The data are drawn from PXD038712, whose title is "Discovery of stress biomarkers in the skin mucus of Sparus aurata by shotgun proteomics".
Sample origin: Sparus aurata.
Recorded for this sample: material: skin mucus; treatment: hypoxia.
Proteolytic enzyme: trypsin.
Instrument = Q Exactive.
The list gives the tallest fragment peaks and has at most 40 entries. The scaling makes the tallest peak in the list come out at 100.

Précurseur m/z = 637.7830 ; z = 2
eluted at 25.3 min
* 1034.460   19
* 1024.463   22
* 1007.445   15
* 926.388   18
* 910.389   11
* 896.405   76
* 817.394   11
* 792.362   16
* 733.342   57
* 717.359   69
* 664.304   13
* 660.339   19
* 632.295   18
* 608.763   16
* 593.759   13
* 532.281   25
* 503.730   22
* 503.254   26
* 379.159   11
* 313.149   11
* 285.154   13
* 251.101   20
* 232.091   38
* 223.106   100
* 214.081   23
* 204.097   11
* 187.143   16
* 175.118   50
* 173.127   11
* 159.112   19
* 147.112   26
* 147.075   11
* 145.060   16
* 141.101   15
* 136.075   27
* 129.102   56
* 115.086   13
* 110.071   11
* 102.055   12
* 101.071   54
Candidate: SYQYTEEQAR (99%)
PTMs: none
Elemental formula: C54H79N15O21
Error: -4.7 ppm
Share of listed intensity explained: 50%
Bond coverage: 6 of 9
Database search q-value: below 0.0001
From protein: Plectin (pleca, A0A671YRC3)
Location: 3756-3765
Protein's organism: Sparus aurata
Measured neutral mass: 1273.551 Da
Residues the ladder does not order: S1-Y2, E7-A9
Peak annotations:
- imm. Q, 101.071
- imm. E, 102.055
- imm. Y, 136.075
- y1, 175.118
- a2, 223.106
- b2, 251.101
- b3, 379.159
- y4, 503.254
- y8-H2O²⁺, 503.730
- y5, 632.295
- y6, 733.342
- y7, 896.405
- y8-NH3, 1007.445
- y8, 1024.463